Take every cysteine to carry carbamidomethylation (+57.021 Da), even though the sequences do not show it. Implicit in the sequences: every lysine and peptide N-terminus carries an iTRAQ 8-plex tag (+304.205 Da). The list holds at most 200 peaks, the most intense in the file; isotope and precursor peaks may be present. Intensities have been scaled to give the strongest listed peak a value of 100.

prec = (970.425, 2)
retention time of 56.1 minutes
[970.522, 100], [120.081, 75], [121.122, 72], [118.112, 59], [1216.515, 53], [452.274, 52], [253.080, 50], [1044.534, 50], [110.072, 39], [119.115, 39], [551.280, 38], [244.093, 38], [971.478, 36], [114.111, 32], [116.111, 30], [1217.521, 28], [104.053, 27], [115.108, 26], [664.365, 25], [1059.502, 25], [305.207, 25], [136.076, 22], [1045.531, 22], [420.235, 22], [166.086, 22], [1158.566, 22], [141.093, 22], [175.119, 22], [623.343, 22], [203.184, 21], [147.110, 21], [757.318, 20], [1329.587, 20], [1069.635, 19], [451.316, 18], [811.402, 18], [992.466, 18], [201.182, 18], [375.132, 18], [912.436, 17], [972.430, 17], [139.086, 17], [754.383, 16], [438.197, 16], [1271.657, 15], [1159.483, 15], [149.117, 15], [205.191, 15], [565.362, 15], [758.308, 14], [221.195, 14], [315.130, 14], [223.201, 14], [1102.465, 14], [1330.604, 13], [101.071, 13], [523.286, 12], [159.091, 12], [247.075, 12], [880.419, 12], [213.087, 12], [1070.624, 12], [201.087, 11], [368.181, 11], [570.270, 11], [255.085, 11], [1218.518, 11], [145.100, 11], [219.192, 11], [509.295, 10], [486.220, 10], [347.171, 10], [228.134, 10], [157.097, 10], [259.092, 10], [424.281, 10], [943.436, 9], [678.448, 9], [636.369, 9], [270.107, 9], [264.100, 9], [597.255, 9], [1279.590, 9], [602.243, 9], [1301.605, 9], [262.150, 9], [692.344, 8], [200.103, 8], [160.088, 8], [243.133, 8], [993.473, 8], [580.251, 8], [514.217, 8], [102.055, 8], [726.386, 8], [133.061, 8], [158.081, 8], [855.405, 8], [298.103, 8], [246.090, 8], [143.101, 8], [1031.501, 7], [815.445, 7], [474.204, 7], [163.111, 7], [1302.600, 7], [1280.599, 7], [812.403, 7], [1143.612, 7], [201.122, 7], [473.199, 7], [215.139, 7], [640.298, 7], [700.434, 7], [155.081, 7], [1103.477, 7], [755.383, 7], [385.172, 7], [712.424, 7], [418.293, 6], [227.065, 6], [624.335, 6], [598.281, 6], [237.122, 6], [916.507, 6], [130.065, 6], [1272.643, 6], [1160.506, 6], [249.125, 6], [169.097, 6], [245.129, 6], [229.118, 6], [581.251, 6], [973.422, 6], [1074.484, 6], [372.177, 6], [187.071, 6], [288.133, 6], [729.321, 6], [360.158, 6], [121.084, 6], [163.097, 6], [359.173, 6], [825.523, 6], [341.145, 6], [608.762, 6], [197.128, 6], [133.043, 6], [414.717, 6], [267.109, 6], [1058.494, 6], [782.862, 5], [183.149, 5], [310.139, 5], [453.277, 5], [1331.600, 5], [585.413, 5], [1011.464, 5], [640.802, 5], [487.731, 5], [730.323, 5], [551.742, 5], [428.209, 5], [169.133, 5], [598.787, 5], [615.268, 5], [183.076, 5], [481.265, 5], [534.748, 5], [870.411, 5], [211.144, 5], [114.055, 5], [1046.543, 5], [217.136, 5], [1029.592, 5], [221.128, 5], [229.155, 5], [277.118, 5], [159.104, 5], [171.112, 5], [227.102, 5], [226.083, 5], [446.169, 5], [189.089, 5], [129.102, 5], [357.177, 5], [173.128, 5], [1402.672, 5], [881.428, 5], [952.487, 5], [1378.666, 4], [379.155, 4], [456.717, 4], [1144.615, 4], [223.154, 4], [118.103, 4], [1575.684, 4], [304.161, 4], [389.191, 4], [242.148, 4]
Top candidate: FGNMGCMGGLMDQAF
Confidence: confident, 99%
Modified residues: only the fixed ones
Monoisotopic mass: 1938.8403 Da
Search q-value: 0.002
Measured neutral mass: 1938.835 Da
Stretches of unproven order: C6-M7, M11-D12
Fragment assignments: reporter (121.122); reporter (118.112); b9 (1216.515); b1 (452.274); reporter (119.115); reporter (114.111); reporter (116.111); b9 isotope (1217.521); Imm-M (104.053); reporter (115.108); whole tag (305.207); y1 (166.086); b3 (623.343); b10 (1329.587); b5 (811.402); b4 (754.383); b8 (1159.483); b7 (1102.465); Imm-Q (101.071); b9 2nd isotope (1218.518); b2 (509.295); y3-H2O (347.171); a1 (424.281); a10 (1301.605); a4 (726.386); a10 isotope (1302.600); b5 isotope (812.403); b7 isotope (1103.477); b4 isotope (755.383); y2 (237.122); Imm-C(cam) (133.043); b1 isotope (453.277); reporter (118.103); b12 (1575.684)

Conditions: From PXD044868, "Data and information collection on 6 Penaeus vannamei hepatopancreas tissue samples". Origin (species): Penaeus vannamei. Sample details: material: hepatopancreas; treatment: white spot syndrome virus infection; time: 12 h post infection. Enzyme used for proteolysis: trypsin. Source instrument: Q Exactive HF.